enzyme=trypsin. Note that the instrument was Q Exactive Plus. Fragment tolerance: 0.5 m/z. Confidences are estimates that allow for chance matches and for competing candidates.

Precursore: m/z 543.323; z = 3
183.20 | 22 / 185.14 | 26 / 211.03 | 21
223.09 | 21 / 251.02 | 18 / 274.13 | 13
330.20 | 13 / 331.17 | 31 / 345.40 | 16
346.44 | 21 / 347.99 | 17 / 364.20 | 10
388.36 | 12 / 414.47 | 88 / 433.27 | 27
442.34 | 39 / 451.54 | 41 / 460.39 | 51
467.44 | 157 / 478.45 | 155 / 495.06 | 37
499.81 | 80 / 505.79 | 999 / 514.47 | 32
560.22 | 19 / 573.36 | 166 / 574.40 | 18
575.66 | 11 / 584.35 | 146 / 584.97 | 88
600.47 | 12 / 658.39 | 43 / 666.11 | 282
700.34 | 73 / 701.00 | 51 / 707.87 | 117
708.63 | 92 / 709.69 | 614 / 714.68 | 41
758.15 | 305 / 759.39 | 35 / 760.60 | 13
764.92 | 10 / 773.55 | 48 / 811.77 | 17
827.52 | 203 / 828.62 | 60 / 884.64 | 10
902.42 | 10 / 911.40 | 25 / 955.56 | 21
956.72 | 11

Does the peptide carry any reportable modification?
No modifications to list.

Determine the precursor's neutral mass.
It is 1626.947 Da, since (m/z − 1.00728) × 3 gives that value.

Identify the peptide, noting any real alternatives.
* IPSYLVKPGQTIGVR [0.99]

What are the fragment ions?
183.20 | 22 a2 / 185.14 | 26 ? / 211.03 | 21 b2
223.09 | 21 ? / 251.02 | 18 ? / 274.13 | 13 ?
330.20 | 13 ? / 331.17 | 31 y3 / 345.40 | 16 ?
346.44 | 21 ? / 347.99 | 17 ? / 364.20 | 10 ?
388.36 | 12 ? / 414.47 | 88 y8++ / 433.27 | 27 a4
442.34 | 39 ? / 451.54 | 41 ? / 460.39 | 51 ?
467.44 | 157 y13-H2O+++ / 478.45 | 155 y9++ or b9++ / 495.06 | 37 ?
499.81 | 80 y14-H2O+++ / 505.79 | 999 y14+++ / 514.47 | 32 ?
560.22 | 19 ? / 573.36 | 166 ? / 574.40 | 18 ?
575.66 | 11 ? / 584.35 | 146 ? / 584.97 | 88 ?
600.47 | 12 ? / 658.39 | 43 ? / 666.11 | 282 y12++
700.34 | 73 ? / 701.00 | 51 ? / 707.87 | 117 ?
708.63 | 92 ? / 709.69 | 614 y13++ / 714.68 | 41 ?
758.15 | 305 y14++ / 759.39 | 35 ? / 760.60 | 13 ?
764.92 | 10 ? / 773.55 | 48 ? / 811.77 | 17 ?
827.52 | 203 y8 / 828.62 | 60 y8 13C / 884.64 | 10 ?
902.42 | 10 ? / 911.40 | 25 ? / 955.56 | 21 ?
956.72 | 11 ?

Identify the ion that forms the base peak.
The peak at m/z 505.79 belongs to y14+++, i.e. the last 14 residues (PSYLVKPGQTIGVR), charge 3+.

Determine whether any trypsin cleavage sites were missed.
Zero.